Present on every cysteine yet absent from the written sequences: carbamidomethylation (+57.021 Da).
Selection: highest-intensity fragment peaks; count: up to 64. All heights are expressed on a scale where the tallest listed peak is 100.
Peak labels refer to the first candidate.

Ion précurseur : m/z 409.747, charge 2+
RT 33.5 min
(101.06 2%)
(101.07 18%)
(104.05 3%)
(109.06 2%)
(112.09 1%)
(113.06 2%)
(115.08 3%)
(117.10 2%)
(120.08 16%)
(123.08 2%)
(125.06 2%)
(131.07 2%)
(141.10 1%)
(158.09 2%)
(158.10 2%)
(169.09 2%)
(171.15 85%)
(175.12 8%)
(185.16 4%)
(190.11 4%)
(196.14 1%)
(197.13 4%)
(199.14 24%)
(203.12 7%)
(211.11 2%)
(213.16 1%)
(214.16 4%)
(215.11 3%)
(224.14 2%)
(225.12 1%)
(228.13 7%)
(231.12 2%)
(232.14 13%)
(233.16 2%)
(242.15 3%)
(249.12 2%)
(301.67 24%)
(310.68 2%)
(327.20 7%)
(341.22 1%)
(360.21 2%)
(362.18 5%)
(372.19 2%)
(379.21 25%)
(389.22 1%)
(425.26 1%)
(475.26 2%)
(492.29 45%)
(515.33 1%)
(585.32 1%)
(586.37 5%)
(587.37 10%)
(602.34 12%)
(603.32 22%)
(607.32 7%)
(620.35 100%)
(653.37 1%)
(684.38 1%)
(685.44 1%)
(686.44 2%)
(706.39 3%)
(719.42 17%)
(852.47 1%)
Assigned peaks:
m/z 175.12: y1 +R
m/z 232.14: y2 +G
m/z 379.21: y3 +F
m/z 492.29: y4 +L
m/z 620.35: y5 +Q
m/z 310.68: y5^2
m/z 719.42: y6 +V
m/z 360.21: y6^2
m/z 199.14: b2 +VV
m/z 327.20: b3 +Q
m/z 158.09: y1-NH3
m/z 215.11: y2-NH3
m/z 362.18: y3-NH3
m/z 475.26: y4-NH3
m/z 603.32: y5-NH3
m/z 171.15: a2
m/z 214.16: int(QL-CO)
m/z 228.13: int(VQ)
m/z 242.15: int(QL)
m/z 341.22: int(VQL)
m/z 389.22: int(QLF)
m/z 101.07: Imm-Q
m/z 112.09: Imm-R-NH3
m/z 120.08: Imm-F
Top hit: VVQLFGR, 99%
PTMs: none
Elemental formula: C38H63N11O9
Calculated monoisotopic mass: 817.4810 Da
Bonds covered: 6 of 6
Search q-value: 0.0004
Measured neutral mass: 817.479 Da
Order not shown by the fragments: none

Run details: Protein digestion was performed with trypsin. Instrument: Orbitrap Exploris 480 (fragmentation by HCD).